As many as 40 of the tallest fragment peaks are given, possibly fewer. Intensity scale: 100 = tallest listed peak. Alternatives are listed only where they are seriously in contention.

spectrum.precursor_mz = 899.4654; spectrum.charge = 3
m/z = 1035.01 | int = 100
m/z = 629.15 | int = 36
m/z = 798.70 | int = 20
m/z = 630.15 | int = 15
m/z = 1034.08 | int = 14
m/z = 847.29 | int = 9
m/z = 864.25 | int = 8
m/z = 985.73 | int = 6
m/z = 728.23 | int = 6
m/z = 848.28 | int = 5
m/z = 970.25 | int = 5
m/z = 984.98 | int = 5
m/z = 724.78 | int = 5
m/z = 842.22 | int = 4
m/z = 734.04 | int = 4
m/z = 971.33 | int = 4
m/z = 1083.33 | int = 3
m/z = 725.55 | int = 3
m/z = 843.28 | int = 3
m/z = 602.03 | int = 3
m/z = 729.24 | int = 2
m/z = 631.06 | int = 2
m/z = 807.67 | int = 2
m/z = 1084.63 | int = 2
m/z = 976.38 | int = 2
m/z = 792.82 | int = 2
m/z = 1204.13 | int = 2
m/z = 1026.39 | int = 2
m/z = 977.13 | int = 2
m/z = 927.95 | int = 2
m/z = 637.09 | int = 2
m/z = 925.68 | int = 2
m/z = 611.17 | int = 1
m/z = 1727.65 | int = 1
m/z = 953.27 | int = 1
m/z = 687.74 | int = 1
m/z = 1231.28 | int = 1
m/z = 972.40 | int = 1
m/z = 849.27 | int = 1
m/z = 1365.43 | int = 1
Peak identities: y5 = 629.15 | y6 = 728.23 | y7 = 842.22 | y8 = 970.25 | y9 = 1083.33 | b5 = 847.29 | b11^2+ = 807.67 | b12^2+ = 864.25 | b14^2+ = 984.98 | b15^2+ = 1035.01 | b10-H2O^2+ = 724.78 | b11-H2O^2+ or b11-NH3^2+ = 798.70 | y5 13C = 630.15 | y6 13C = 729.24 | y7 13C = 843.28 | b5 13C = 848.28 | y8 13C = 971.33
Top candidate: [+229.1629]-PYFPIPEEYTFIQNVPLEDR (90%)
Theoretical neutral mass: 2695.3737 Da
Share of listed intensity explained: 80%
Protein match: Heterogeneous nuclear ribonucleoprotein U (HNRNPU, Q00839)
Protein positions: 465-484
Protein's organism: Homo sapiens
Precursor neutral mass: 2695.374 Da

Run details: Species sampled: Homo sapiens. Conditions of this sample: strain: WM3918; material: melanoma cells; genotype: CRKL overexpression; extract: anti-V5 immunoprecipitation; multiplexed groups: V5-tagged CRKL bait (6 replicates) and untagged CRKL control (5 replicates). The digesting enzyme was trypsin. The peptide ions were fragmented by CID; the mass spectrometer was Orbitrap Fusion Lumos. Expect fragment mass errors of up to 0.5 m/z.